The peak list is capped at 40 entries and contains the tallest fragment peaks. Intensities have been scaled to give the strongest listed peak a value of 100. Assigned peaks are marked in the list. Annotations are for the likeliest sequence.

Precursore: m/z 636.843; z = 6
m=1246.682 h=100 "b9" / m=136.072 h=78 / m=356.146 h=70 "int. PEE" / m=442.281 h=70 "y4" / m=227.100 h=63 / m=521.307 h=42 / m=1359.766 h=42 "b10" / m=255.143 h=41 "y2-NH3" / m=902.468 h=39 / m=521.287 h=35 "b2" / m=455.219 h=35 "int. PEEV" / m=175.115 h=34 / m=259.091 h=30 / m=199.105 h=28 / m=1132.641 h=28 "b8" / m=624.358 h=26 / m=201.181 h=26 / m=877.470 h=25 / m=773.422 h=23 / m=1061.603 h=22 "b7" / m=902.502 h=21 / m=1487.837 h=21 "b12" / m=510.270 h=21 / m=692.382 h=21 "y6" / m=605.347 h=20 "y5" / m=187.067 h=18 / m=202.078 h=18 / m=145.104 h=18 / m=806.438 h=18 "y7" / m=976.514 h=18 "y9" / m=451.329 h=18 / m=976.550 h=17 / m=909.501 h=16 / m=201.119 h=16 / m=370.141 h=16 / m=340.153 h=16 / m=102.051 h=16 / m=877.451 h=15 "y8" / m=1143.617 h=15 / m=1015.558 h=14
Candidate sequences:
1) [+304.2054]-TDSRPSIANLAGENSIIDNLPEEVVANSYGLPR: 90%
Modified residues: an iTRAQ 8-plex tag on the N-terminus
Elemental formula: C157[13C]7H267N46[15N]O57
Monoisotopic mass: 3814.9644 Da
Matched intensity: 46%
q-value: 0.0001
Neutral mass: 3815.014 Da

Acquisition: Organism of origin: Arachis hypogaea. enzyme=trypsin. Run on TripleTOF 5600.